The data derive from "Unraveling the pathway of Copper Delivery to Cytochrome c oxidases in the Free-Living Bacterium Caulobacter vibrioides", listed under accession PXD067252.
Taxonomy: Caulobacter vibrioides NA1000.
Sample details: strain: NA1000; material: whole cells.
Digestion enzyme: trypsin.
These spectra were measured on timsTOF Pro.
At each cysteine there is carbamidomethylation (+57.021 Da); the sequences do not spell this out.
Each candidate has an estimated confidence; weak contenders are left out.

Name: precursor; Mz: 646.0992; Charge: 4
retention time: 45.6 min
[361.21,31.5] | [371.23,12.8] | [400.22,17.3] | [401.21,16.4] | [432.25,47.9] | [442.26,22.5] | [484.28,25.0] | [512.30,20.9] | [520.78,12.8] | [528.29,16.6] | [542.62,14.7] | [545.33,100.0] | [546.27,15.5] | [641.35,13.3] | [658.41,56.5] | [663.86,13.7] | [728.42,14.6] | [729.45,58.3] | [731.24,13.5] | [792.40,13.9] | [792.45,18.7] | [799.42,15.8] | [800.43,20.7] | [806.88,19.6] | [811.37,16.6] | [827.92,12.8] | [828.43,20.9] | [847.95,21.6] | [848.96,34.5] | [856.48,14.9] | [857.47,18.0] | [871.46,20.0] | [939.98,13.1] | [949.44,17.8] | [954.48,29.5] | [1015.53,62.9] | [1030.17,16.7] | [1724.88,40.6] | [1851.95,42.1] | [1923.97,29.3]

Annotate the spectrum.
y3 +DVK at 361.21 | y4 +A at 432.25 | y5 +L at 545.33 | y6 +L at 658.41 | y7 +A at 729.45 | y13^2 at 728.42 | y14^2 +Q at 792.45 | y15^2 +Q at 856.48 | b4 at 442.26 | b7 +LDE at 799.42 | b7^2 at 400.22 | b15 at 1724.88 | b17 +QA at 1923.97 | y10-17^2 at 520.78 | y15-17^2 at 847.95

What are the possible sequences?
IKAELDEAQQLREEAQALLADVK, secure

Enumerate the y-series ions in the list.
y3, y4, y5, y6, y7, y13, y14 and y15.